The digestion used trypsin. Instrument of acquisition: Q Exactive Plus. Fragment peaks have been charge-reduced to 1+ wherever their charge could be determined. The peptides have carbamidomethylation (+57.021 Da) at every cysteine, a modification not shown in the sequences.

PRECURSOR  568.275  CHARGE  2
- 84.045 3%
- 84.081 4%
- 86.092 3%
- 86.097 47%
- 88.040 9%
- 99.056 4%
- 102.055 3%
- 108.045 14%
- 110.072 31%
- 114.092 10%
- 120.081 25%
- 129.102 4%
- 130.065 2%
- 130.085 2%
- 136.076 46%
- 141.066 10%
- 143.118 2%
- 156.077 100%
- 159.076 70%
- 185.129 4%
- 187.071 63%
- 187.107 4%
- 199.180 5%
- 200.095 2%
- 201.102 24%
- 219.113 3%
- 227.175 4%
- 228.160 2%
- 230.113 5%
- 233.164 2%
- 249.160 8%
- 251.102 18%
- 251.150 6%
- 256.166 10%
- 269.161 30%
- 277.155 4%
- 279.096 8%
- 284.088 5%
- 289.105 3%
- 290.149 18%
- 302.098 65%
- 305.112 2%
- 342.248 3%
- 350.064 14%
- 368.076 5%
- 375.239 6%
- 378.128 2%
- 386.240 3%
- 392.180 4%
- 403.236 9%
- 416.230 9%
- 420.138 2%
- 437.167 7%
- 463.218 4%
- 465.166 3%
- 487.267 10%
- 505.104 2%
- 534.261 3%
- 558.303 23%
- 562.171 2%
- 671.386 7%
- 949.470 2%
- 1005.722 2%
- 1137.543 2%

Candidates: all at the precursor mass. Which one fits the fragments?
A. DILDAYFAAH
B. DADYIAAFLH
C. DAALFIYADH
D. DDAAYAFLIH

Answer: B

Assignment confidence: almost certain
Assignments: y1 at 156.08 | a2 at 159.08 | b3 at 302.10 | b2 at 187.07 | imm(L/I) at 86.10 | imm(Y) at 136.08 | imm(H) at 110.07 | y2 at 269.16 | imm(F) at 120.08 | y5 at 558.30 | internal DY-CO at 251.10 | internal AAF at 290.15 | y4 at 487.27 | internal IAA at 256.17 | a1 at 88.04 | y3 at 416.23 | internal IAAF at 403.24 | internal YI-CO at 249.16 | internal DY at 279.10 | y6 at 671.39 | a4 at 437.17 | y2-H2O at 251.15 | b3-H2O at 284.09 | internal IA at 185.13 | internal YI at 277.16 | internal DYI at 392.18 | internal ADYI at 463.22 | internal AF at 219.11 | b4 at 465.17 | y8 at 949.47